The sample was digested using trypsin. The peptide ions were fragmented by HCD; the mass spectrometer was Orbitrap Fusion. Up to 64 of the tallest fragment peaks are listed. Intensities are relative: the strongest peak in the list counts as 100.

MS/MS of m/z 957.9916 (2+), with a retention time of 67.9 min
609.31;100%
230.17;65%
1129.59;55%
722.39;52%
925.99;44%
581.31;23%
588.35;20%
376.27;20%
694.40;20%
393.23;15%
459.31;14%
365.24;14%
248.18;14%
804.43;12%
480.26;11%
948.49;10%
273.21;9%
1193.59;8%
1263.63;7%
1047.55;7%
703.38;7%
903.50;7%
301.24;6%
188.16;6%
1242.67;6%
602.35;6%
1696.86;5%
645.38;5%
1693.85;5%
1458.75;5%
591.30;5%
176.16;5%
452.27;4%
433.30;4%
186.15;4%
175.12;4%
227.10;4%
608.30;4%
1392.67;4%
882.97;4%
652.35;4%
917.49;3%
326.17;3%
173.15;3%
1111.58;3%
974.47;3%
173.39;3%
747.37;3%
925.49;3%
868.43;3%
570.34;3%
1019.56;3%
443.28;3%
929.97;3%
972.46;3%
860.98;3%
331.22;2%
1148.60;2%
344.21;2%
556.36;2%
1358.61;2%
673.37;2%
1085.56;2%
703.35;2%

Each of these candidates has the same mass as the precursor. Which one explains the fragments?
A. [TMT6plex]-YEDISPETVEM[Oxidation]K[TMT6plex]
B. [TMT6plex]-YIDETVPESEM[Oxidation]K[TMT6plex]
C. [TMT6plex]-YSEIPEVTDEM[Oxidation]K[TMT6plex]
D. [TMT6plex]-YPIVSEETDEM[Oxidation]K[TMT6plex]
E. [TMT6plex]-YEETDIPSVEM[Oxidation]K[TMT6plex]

C = [TMT6plex]-YSEIPEVTDEM[Oxidation]K[TMT6plex]. How many b and y ions match? 5 for A, 7 for B, 13 for C, 8 for D and 5 for E.

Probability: 0.99
What each peak is:
227.10	int(PE)
230.17	intact tag
326.17	int(PEV)
365.24	a1
376.27	y1
393.23	b1
452.27	a2
459.31	y2-CH4SO
480.26	b2
581.31	a3
588.35	y3-CH4SO
591.30	b3-H2O
609.31	b3
652.35	y3
694.40	a4
703.38	y4-CH4SO
722.39	b4
804.43	y5-CH4SO
868.43	y5
903.50	y6-CH4SO
925.99	p-CH4SO++
948.49	b6
1019.56	a7
1047.55	b7
1129.59	y8-CH4SO
1148.60	b8
1193.59	y8
1242.67	y9-CH4SO
1263.63	b9
1392.67	b10
1458.75	y11-CH4SO